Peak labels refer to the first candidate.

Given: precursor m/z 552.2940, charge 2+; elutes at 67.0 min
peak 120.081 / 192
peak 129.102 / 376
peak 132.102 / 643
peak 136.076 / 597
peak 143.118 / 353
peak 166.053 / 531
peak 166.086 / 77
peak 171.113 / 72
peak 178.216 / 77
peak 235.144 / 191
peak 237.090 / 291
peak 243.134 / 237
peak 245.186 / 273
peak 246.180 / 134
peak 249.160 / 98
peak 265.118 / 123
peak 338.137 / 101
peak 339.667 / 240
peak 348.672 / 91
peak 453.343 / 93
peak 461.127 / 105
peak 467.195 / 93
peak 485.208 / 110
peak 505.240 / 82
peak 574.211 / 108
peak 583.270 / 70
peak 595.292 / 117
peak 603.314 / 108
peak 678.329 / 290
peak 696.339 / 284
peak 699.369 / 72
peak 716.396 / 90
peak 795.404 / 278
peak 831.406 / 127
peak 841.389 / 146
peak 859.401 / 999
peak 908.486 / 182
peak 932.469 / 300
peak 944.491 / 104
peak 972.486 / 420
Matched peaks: 132.102 (y1 +L) | 245.186 (y2 +L) | 595.292 (b5) | 696.339 (b6 +T) | 348.672 (b6²⁺) | 859.401 (b7 +Y) | 972.486 (b8 +L) | 678.329 (b6-H2O) | 339.667 (b6-H2O²⁺) | 795.404 (b7-CH4SO) | 841.389 (b7-H2O) | 908.486 (b8-CH4SO) | 831.406 (a7) | 944.491 (a8) | 265.118 (internal TY) | 467.195 (internal YGM[Oxidation]V) | 136.076 (imm Y)
Peptide: KYGM[Oxidation]VTYLL
ID confidence: very high, 99%
Also possible: none close
PTMs: oxidation on M4
Chemical formula: C52H82N10O14S
Explained intensity: 56%
Bond coverage: 4 of 8
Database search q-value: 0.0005
From protein: Glycerol-3-phosphate acyltransferase 4 (GPAT4, Q86UL3)
Residues: 365-373
Order not shown by the fragments: K1-V5

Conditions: Species: Homo sapiens. Sample conditions: extract: HLA-I bound peptides (immunoprecipitation). No protease digestion was performed before the peptides were measured. Run on Orbitrap Fusion Lumos, fragmented with HCD.